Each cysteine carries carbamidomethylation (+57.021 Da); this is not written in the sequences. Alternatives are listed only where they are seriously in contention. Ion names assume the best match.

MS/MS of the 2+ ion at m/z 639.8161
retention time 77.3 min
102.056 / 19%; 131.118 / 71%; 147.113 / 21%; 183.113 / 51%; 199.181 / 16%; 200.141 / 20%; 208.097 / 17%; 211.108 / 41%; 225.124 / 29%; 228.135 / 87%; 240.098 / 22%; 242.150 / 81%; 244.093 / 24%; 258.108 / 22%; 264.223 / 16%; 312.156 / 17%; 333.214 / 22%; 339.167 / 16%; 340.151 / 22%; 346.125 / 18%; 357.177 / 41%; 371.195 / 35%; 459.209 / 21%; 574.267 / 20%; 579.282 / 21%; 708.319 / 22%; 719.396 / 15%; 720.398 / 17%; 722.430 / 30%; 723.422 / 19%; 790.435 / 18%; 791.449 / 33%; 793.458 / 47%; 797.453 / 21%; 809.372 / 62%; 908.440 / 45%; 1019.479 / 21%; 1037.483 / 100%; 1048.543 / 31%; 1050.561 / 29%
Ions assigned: 147.11 y1 +K | 333.21 y3 +SV | 579.28 y5 +MD | 708.32 y6 +E | 809.37 y7 +T | 908.44 y8 +V | 1037.48 y9 +E | 242.15 b2 +LQ | 371.20 b3 +E | 1019.48 y9-H2O | 574.27 y10-H2O(2+) | 225.12 b2-NH3 | 339.17 int QEV-H2O | 357.18 int QEV | 459.21 int EVTE | 102.06 immonium E
Best hit: LQEVTEMDSVK (99%)
Monoisotopic mass: 1277.6173 Da
Protein match: Epiplakin (EPPK1, P58107)
Taxon: Homo sapiens
Precursor neutral mass: 1277.618 Da
Order taken from the database: L1-Q2, M7-D8, S9-V10

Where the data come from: Organism: Homo sapiens. Sample conditions: material: cultured cells; method: SILAC triplex (light, medium, heavy), Q Exactive HCD DDA; mixed cell types: embryonic stem cells, embryonic stem cell-derived MSC, bone marrow-derived MSC; extract: cytosolic protein fraction; fraction: 1. Fragmentation type: HCD.